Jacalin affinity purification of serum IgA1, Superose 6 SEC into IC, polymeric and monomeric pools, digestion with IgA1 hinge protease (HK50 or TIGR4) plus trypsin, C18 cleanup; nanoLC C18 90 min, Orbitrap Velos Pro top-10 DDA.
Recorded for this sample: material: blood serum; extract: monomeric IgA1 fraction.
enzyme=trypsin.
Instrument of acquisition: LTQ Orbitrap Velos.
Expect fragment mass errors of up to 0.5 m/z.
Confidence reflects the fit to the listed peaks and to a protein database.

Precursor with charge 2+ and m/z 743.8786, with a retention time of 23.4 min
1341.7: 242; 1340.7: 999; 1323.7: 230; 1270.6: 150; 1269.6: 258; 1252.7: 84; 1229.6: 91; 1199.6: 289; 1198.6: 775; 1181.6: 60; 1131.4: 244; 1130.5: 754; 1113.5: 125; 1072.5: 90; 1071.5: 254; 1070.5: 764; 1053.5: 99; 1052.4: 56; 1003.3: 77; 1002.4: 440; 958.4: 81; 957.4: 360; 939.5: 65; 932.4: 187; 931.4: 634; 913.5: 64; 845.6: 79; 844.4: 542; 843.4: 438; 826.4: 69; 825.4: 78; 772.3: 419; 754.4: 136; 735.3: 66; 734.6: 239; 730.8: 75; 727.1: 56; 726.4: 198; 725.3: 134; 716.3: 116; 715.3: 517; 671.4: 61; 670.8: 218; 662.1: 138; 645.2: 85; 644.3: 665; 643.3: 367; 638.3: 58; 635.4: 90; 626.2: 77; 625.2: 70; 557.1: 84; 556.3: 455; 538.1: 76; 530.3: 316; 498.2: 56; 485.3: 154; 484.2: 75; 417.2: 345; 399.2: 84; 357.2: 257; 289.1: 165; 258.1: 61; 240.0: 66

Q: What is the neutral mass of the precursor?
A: From (m/z − 1.00728) × 2 we get 1485.743 Da.

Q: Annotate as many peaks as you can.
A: y3 +AAQ at 289.1; y4 +Q at 417.2; y5 +L at 530.3; y6 +N at 644.3; y7 +A at 715.3; y8 +E at 844.4; y9 +S at 931.4; y10 +A at 1002.4; y11 +Q at 1130.5; y12 +V at 1229.6; b3 +GSL at 258.1; b4 +V at 357.2; b5 +Q at 485.3; b6 +A at 556.3; b7 +S at 643.3; b8 +E at 772.3; b9 +A at 843.4; b10 +N at 957.4; b11 +L at 1070.5; b12 +Q at 1198.6; b13 +A at 1269.6; b14 +A at 1340.7; y4-18 at 399.2; y9-18 at 913.5; y11-17 at 1113.5; b3-18 at 240.0; b6-18 at 538.1; b7-18 at 625.2; b8-18 at 754.4; b9-18 at 825.4; b10-18 at 939.5; b11-18 at 1052.4; b11-17 at 1053.5; b12-17 at 1181.6; b13-17 at 1252.7; b14-17 at 1323.7; parent-18^2+ at 734.6; b6 iso1 at 557.1; y6 iso1 at 645.2; y7 iso1 at 716.3; y9 iso1 at 932.4; b10 iso1 at 958.4; y10 iso1 at 1003.3; b11 iso1 at 1071.5; y11 iso1 at 1131.4; b12 iso1 at 1199.6; b13 iso1 at 1270.6; b14 iso1 at 1341.7

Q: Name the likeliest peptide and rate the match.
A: GSLVQASEANLQAAQ (99%)

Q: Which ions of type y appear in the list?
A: y3, y4, y5, y6, y7, y8, y9, y10, y11 and y12.

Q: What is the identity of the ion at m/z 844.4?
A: m/z 844.4 = y8; the last 8 residues (EANLQAAQ), charge 1+.

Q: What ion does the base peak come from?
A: Ion b14 is the peak at m/z 1340.7: the first 14 residues (GSLVQASEANLQAA), charge 1+.